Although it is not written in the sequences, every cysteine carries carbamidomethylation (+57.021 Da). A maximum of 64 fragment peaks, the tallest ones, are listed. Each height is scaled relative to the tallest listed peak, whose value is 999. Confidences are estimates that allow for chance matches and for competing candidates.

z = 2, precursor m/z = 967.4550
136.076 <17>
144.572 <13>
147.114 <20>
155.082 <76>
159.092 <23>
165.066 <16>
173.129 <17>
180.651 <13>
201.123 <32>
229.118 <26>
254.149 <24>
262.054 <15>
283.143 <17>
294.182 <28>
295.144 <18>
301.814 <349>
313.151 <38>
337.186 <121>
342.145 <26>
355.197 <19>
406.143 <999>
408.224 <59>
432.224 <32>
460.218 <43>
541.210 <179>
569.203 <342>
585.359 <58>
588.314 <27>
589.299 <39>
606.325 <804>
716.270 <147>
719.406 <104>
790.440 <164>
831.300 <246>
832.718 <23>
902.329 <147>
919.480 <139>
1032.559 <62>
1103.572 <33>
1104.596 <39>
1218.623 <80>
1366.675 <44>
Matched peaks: 147.114 [y1 +K], 294.182 [y2 +F], 408.224 [y3 +N], 606.325 [y5 +PT], 719.406 [y6 +L], 790.440 [y7 +A], 919.480 [y8 +E], 1032.559 [y9 +L], 1218.623 [y11 +DA], 406.143 [b3 +[Gln->pyro-Glu]-QFM[Oxidation]], 569.203 [b4 +Y], 716.270 [b5 +F], 831.300 [b6 +D], 902.329 [b7 +A], 588.314 [y5-H2O], 589.299 [y5-NH3], 342.145 [b3-CH4SO], 541.210 [a4], 313.151 [internal PTN], 460.218 [internal PTNF], 136.076 [Y immonium]
Possible identities:
1) [Gln->pyro-Glu]-QFM[Oxidation]YFDALEALPTNFK	99%
Modified residues: cyclisation to pyroglutamate on the N-terminus and oxidation on M3 | Chemical formula: C92H128N18O26S | Share of listed intensity explained: 79% | Cleavages seen: 12 of 15 | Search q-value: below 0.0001 | From protein: Ubiquitin-activating enzyme E1 1 (SMACR_01774, A0A8S9A3E3) | Protein positions: 398-413 | Precursor neutral mass: 1932.895 Da | Residues whose order the peaks leave open: Q1-M3, P12-T13

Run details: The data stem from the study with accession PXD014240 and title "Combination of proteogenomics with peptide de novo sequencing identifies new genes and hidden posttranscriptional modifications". Origin (species): Sordaria macrospora. Sample conditions: strain: R19027 (wild type); genotype: wild type; genome: PRJNA391581; material: mycelium; time: 7 days; medium: BMM liquid medium; method: trypsin digestion, pH 8. Protease used: trypsin.